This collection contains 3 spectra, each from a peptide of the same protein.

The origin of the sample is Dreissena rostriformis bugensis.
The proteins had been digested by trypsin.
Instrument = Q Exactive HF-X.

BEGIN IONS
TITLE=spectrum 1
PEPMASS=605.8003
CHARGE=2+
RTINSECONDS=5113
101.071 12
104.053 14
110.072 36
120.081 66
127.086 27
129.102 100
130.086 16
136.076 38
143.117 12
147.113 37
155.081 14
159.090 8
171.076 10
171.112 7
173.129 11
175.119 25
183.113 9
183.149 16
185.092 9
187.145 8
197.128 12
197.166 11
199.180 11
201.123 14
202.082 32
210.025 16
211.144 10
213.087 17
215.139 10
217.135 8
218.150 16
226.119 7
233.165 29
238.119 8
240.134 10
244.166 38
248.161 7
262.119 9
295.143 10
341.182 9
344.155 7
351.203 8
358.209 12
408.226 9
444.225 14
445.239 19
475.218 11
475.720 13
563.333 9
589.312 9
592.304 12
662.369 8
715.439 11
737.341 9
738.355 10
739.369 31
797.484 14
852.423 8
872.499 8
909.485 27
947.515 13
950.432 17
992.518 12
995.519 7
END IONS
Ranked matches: {"GPM[Oxidation]GLFFSNPK": "confident, 99%"}
Peak identities: 147.113: y1; 244.166: y2; 358.209: y3; 445.239: y4; 592.304: y5; 739.369: y6; 909.485: y8; 155.081: b2; 129.102: y1-H2O; 130.086: y1-NH3; 341.182: y3-NH3; 992.518: y9-CH4SO; 238.119: b3-CH4SO; 295.143: b4-CH4SO; 408.226: b5-CH4SO; 127.086: a2; 104.053: M immonium; 120.081: F immonium

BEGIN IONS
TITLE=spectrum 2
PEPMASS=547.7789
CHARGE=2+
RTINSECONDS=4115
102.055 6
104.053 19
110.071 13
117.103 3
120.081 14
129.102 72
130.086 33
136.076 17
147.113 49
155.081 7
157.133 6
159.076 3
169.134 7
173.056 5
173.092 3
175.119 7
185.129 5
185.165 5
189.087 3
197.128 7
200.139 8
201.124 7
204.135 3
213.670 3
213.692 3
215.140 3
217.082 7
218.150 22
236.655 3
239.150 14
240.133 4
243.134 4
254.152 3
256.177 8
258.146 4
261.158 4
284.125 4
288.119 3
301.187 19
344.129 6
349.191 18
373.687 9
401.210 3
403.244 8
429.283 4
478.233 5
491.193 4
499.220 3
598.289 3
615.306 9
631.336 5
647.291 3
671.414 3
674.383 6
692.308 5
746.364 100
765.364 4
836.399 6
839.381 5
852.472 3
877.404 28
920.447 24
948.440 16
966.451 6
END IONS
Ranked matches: {"VRFPMDMAK": "confident, 99%"}
Peak identities: 147.113: y1; 218.150: y2; 349.191: y3; 692.308: y6; 839.381: y7; 256.177: b2; 403.244: b3; 631.336: b5; 746.364: b6; 373.687: b6++; 877.404: b7; 948.440: b8; 129.102: y1-H2O; 130.086: y1-NH3; 200.139: y2-H2O; 201.124: y2-NH3; 239.150: b2-NH3; 920.447: a8; 344.129: int. PMD; 491.193: int. FPMD; 104.053: M immonium; 120.081: F immonium

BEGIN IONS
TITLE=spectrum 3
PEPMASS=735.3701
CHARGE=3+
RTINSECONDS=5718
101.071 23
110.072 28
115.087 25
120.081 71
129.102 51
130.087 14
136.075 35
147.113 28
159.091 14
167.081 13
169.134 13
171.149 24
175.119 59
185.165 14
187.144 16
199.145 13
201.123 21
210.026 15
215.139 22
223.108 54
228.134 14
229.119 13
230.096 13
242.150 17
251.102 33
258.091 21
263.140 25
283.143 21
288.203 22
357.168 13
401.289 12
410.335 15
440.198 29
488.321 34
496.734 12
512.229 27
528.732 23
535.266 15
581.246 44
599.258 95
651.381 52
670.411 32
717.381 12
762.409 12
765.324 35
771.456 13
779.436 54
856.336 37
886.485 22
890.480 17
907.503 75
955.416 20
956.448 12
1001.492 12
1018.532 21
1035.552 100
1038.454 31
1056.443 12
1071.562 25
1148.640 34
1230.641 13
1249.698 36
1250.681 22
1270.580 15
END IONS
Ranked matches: {"HM[Oxidation]NLSPC[Carbamidomethyl]VTLQQQYSLLR": "confident, 99%"}
Peak identities: 175.119: y1; 288.203: y2; 401.289: y3; 488.321: y4; 651.381: y5; 779.436: y6; 907.503: y7; 1035.552: y8; 1148.640: y9; 1249.698: y10; 512.229: b4; 599.258: b5; 856.336: b7; 955.416: b8; 1056.443: b9; 528.732: b9++; 762.409: y6-NH3; 890.480: y7-NH3; 1018.532: y8-NH3; 581.246: b5-H2O; 1038.454: b9-H2O; 187.144: int. TL-CO; 201.123: int. LS; 215.139: int. TL; 223.108: int. YS-CO; 228.134: int. NL; 230.096: int. PC[Carbamidomethyl]-CO; 242.150: int. LQ; 251.102: int. YS; 258.091: int. PC[Carbamidomethyl]; 101.071: Q immonium; 110.072: H immonium; 136.075: Y immonium

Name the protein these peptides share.
NADP-dependent oxidoreductase domain-containing protein (DPMN_070776, A0A9D4BVX2, Dreissena polymorpha).

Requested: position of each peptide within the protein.
GPMGLFFSNPK (33-43), VRFPMDMAK (98-106), HMNLSPCVTLQQQYSLLR (186-203).

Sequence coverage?
10% coverage, from 38 of 374 residues.